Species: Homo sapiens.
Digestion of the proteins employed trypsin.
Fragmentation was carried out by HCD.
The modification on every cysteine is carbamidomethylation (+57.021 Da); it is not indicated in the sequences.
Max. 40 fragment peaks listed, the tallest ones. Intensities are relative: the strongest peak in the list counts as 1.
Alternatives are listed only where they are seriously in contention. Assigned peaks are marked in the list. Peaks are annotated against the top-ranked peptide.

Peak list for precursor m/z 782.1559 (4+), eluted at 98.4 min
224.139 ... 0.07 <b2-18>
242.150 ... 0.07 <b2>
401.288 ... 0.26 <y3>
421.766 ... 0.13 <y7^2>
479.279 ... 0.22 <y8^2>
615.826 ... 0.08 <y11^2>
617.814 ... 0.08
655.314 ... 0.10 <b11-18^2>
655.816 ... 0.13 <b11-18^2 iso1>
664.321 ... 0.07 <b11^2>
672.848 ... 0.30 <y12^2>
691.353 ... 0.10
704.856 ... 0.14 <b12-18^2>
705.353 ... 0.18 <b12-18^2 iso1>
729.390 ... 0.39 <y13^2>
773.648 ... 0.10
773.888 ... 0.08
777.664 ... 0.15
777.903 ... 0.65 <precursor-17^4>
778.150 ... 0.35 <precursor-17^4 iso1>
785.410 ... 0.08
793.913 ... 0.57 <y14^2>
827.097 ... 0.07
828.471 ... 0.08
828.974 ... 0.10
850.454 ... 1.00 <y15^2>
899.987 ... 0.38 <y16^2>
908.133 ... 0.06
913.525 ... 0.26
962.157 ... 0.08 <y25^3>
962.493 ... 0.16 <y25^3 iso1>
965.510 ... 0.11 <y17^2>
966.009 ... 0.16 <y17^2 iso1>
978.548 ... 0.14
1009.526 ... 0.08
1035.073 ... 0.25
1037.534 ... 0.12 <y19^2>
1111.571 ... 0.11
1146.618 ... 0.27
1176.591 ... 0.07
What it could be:
* QLYKDKEFGSMVLELNASDDRGIDIIR [highly likely, 90%]
Modified residues: none
Bond coverage: 12 of 26
Source protein: Replication factor C subunit 5 (RFC5, P40937)
Precursor neutral mass: 3124.594 Da